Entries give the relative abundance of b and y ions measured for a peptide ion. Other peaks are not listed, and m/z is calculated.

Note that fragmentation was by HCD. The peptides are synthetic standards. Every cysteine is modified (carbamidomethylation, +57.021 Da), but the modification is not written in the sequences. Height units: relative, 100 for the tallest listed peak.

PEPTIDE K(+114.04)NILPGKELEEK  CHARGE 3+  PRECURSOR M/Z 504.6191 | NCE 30
147.113 ... 14% [y(1)]
276.155 ... 23% [y(2)]
357.188 ... 14% [b(2)]
388.213 ... 5% [y(6)^2+]
405.198 ... 3% [y(3)]
416.724 ... 5% [y(7)^2+]
465.251 ... 100% [y(8)^2+]
470.272 ... 52% [b(3)]
518.282 ... 12% [y(4)]
521.793 ... 19% [y(9)^2+]
578.335 ... 12% [y(10)^2+]
583.356 ... 18% [b(4)]
618.851 ... 3% [b(10)^2+]
635.356 ... 18% [y(11)^2+]
647.325 ... 20% [y(5)]
680.409 ... 3% [b(5)]
737.430 ... 3% [b(6)]
775.420 ... 5% [y(6)]
832.441 ... 16% [y(7)]
929.494 ... 96% [y(8)]
994.568 ... 2% [b(8)]
1042.578 ... 10% [y(9)]

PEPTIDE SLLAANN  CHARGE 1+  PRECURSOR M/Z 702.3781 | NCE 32
133.061 ... 12% [y(1)]
201.123 ... 74% [b(2)]
247.104 ... 49% [y(2)]
314.207 ... 100% [b(3)]
318.141 ... 22% [y(3)]
385.245 ... 43% [b(4)]
389.178 ... 20% [y(4)]
456.282 ... 19% [b(5)]

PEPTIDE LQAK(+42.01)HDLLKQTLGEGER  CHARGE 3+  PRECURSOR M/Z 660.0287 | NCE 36
175.119 ... 49% [y(1)]
242.150 ... 55% [b(2)]
313.187 ... 10% [b(3)]
361.183 ... 43% [y(3)]
509.270 ... 12% [y(9)^2+]
547.247 ... 64% [y(5)]
659.878 ... 13% [b(11)^2+]
735.378 ... 32% [b(6)]
748.397 ... 32% [y(13)^2+]
761.379 ... 100% [y(7)]
848.462 ... 40% [b(7)]
868.968 ... 40% [y(15)^2+]
889.437 ... 73% [y(8)]
961.547 ... 28% [b(8)]
1017.532 ... 53% [y(9)]
1130.616 ... 15% [y(10)]
1243.700 ... 14% [y(11)]

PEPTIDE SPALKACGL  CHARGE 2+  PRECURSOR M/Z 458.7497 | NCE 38
132.102 ... 40% [y(1)]
185.092 ... 97% [b(2)]
189.123 ... 20% [y(2)]
249.158 ... 48% [b(5)^2+]
256.129 ... 54% [b(3)]
349.154 ... 53% [y(3)]
369.213 ... 10% [b(4)]
415.234 ... 36% [y(8)^2+]
420.191 ... 15% [y(4)]
548.286 ... 92% [y(5)]
568.345 ... 8% [b(6)]
661.370 ... 69% [y(6)]
732.407 ... 100% [y(7)]
829.460 ... 6% [y(8)]

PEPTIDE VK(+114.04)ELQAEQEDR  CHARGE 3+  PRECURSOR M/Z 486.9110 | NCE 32
175.119 ... 35% [y(1)]
274.127 ... 4% [y(4)^2+]
290.146 ... 29% [y(2)]
292.674 ... 5% [b(4)^2+]
342.214 ... 11% [b(2)]
356.703 ... 10% [b(5)^2+]
374.167 ... 2% [y(6)^2+]
392.222 ... 3% [b(6)^2+]
419.188 ... 42% [y(3)]
471.256 ... 29% [b(3)]
547.247 ... 100% [y(4)]
584.340 ... 38% [b(4)]
676.290 ... 52% [y(5)]
680.329 ... 2% [y(10)^2+]
712.399 ... 23% [b(5)]
747.327 ... 76% [y(6)]
783.436 ... 17% [b(6)]
875.385 ... 2% [y(7)]
912.479 ... 2% [b(7)]

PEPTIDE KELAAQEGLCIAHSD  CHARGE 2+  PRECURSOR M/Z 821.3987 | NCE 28
221.077 ... 5% [y(2)]
258.145 ... 20% [b(2)]
358.136 ... 100% [y(3)]
371.229 ... 34% [b(3)]
429.173 ... 51% [y(4)]
442.266 ... 34% [b(4)]
470.759 ... 4% [b(9)^2+]
513.303 ... 32% [b(5)]
542.257 ... 19% [y(5)]
550.774 ... 8% [b(10)^2+]
607.316 ... 7% [b(11)^2+]
641.362 ... 16% [b(6)]
692.830 ... 7% [y(13)^2+]
702.288 ... 26% [y(6)]
711.364 ... 79% [b(13)^2+]
754.880 ... 53% [b(14)^2+]
757.351 ... 12% [y(14)^2+]
770.404 ... 29% [b(7)]
815.372 ... 27% [y(7)]
827.426 ... 9% [b(8)]
872.393 ... 50% [y(8)]
940.510 ... 21% [b(9)]
1001.436 ... 47% [y(9)]
1100.541 ... 20% [b(10)]
1129.494 ... 25% [y(10)]
1200.531 ... 51% [y(11)]
1213.625 ... 21% [b(11)]
1271.568 ... 33% [y(12)]
1284.662 ... 59% [b(12)]
1384.653 ... 22% [y(13)]

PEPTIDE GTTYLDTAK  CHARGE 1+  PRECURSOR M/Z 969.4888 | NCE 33
147.113 ... 37% [y(1)]
218.150 ... 26% [y(2)]
260.124 ... 22% [b(3)]
319.198 ... 100% [y(3)]
423.187 ... 27% [b(4)]
434.225 ... 93% [y(4)]
536.271 ... 12% [b(5)]
547.309 ... 61% [y(5)]
651.298 ... 6% [b(6)]
710.372 ... 34% [y(6)]
752.346 ... 9% [b(7)]
811.420 ... 21% [y(7)]